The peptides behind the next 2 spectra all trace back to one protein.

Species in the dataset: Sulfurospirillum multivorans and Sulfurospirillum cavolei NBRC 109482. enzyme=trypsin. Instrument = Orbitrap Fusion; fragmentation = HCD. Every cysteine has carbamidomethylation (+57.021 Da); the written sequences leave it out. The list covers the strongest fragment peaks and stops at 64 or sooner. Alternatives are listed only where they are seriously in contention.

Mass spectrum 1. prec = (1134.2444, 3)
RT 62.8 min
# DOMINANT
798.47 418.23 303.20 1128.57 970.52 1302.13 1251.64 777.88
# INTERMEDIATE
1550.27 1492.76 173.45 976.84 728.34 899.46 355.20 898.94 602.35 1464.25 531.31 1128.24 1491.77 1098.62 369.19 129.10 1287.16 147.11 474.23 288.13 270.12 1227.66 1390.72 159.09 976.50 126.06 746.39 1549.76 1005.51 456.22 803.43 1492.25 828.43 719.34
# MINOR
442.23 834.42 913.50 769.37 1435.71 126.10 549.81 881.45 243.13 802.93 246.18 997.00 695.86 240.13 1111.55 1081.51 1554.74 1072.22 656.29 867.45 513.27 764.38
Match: WTVSPEKAPDQSEVIEITYEKGDPVALN[Deamidated]GVK
Conf.: secure, 99%
Labelled peaks: y1 (147.11), y2 (246.18), y3 (303.20), y4 (418.23), y5 (531.31), y6 (602.35), y8 (798.47), y9 (913.50), y10 (970.52), y11 (1098.62), y11²⁺ (549.81), y12 (1227.66), y13 (1390.72), y13²⁺ (695.86), y14 (1491.77), y14²⁺ (746.39), y15²⁺ (802.93), y16²⁺ (867.45), y23²⁺ (1251.64), y24²⁺ (1287.16), y27²⁺ (1464.25), y28³⁺ (1005.51), y30³⁺ (1072.22), b2 (288.13), b4 (474.23), b7 (828.43), b8 (899.46), b10 (1111.55), b13²⁺ (728.34), b14 (1554.74), b14²⁺ (777.88), b15²⁺ (834.42), b16²⁺ (898.94), b23²⁺ (1302.13), b26²⁺ (1435.71), b27²⁺ (1492.25), b28²⁺ (1549.76), y1-H2O (129.10), b2-H2O (270.12), b3-H2O (369.19), b4-H2O (456.22), b8-H2O (881.45), b13-H2O²⁺ (719.34), b18-H2O²⁺ (997.00), precursor-H2O³⁺ (1128.24), precursor-NH3³⁺ (1128.57), IE internal (243.13), PEK internal (355.20), SPEK internal (442.23), PDQSEV internal (656.29), imm(W) (159.09), y15²⁺ isotope (803.43), b27²⁺ isotope (1492.76), b28²⁺ isotope (1550.27)

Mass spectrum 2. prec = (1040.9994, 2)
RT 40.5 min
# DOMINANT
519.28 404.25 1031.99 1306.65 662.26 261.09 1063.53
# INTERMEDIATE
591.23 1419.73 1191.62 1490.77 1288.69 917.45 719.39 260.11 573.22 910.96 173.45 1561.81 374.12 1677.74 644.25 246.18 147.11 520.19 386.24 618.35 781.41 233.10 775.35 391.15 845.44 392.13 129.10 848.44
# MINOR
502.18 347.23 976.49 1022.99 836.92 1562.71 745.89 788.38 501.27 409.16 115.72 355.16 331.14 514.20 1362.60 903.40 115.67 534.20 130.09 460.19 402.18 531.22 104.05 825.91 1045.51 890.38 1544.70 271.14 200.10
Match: EMMQAAIDKSQETVN[Deamidated]GTVK
Conf.: secure, 99%
Labelled peaks: y1 (147.11), y2 (246.18), y3 (347.23), y4 (404.25), y5 (519.28), y6 (618.35), y7 (719.39), y8 (848.44), y9 (976.49), y10 (1063.53), y11 (1191.62), y12 (1306.65), y13 (1419.73), y14 (1490.77), y14²⁺ (745.89), y15 (1561.81), y15²⁺ (781.41), y16²⁺ (845.44), y17²⁺ (910.96), b2 (261.09), b3 (392.13), b4 (520.19), b5 (591.23), b6 (662.26), b7 (775.35), b8 (890.38), b12 (1362.60), b14 (1562.71), b15 (1677.74), y1-H2O (129.10), y1-NH3 (130.09), y4-H2O (386.24), y5-H2O (501.27), y10-H2O (1045.51), y16-NH3²⁺ (836.92), b3-H2O (374.12), b4-H2O (502.18), b5-H2O (573.22), b6-H2O (644.25), b14-H2O (1544.70), a2 (233.10), precursor-H2O²⁺ (1031.99), QA internal (200.10), MQ internal (260.11), QAA internal (271.14), MQA internal (331.14), MMQ internal (391.15), MQAA internal (402.18), imm(M) (104.05)

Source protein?
Argininosuccinate synthase (argG, A0AA86ANM8, Sulfurospirillum multivorans).

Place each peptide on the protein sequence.
WTVSPEKAPDQSEVIEITYEKGDPVALNGVK (210-240), EMMQAAIDKSQETVNGTVK (328-346).

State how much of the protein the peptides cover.
They account for 50 of the protein's 409 residues (12%).